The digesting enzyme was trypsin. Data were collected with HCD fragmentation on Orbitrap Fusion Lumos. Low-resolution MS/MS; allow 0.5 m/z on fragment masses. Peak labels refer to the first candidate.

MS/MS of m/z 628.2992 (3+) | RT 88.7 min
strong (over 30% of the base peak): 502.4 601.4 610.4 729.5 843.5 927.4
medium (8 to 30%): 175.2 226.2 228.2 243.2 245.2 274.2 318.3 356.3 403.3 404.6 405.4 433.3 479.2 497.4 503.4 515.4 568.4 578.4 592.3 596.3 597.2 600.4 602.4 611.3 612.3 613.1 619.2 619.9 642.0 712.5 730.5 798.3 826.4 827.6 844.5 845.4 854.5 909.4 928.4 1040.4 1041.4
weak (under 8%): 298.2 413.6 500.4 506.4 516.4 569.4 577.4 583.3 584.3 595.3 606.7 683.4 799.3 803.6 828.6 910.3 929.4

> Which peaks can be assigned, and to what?
y1 = 175.2; y2 = 274.2; y3 = 403.3; y4 = 502.4; y5 = 601.4; y6 = 729.5; y7 = 843.5; b3 = 318.3; b4 = 433.3; b5 = 596.3; b6 = 683.4; b7 = 798.3; b8 = 927.4; b9 = 1040.4; b11^2 = 642.0; y5-H2O = 583.3; y6-NH3 = 712.5; y7-NH3 = 826.4; b8-H2O = 909.4; y4+i = 503.4; y5+i = 602.4; y6+i = 730.5; b7+i = 799.3; y7-NH3+i = 827.6; y7+i = 844.5; b8-H2O+i = 910.3; b8+i = 928.4; b9+i = 1041.4

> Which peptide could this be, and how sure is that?
- M[+15.9949]GLDYSDEINQVVEVR (0.99)

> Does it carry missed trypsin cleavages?
Missed sites: 0.

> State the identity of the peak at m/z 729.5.
The identity of the m/z 729.5 peak is y6: the last 6 residues (QVVEVR), charge 1+.

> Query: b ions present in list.
b3, b4, b5, b6, b7, b8, b9 and b11.